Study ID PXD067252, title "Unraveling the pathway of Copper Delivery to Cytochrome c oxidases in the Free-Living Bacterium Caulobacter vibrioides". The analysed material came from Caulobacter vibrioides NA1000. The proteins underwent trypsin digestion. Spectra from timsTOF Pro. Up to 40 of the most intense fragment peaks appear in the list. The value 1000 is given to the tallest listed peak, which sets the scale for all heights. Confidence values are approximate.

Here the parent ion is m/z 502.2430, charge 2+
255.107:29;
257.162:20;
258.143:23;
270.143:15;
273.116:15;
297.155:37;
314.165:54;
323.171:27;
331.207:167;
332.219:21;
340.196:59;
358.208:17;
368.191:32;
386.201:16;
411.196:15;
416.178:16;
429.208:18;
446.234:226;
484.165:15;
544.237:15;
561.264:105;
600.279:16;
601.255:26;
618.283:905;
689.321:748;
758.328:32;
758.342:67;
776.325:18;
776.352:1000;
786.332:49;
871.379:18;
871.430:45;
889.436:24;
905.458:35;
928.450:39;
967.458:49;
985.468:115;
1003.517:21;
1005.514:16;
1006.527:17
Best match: GGLSAGDDGVR
Confidence: confident, 99%
Modifications: none | Formula: C39H66N14O17 | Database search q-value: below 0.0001 | Organism: Caulobacter vibrioides
Interpreted peaks: y2-17 = 257.162, internal GLS = 258.143, b4-18 = 297.155, y3 = 331.207, a5 = 358.208, b5-18 = 368.191, b5 = 386.201, y4-17 = 429.208, y4 = 446.234, y5-17 = 544.237, y5 = 561.264, y6-18 = 600.279, y6-17 = 601.255, y6 = 618.283, y7 = 689.321, y8-18 = 758.342, y8 = 776.352, y9-18 = 871.430, y9 = 889.436, y10-18 = 928.450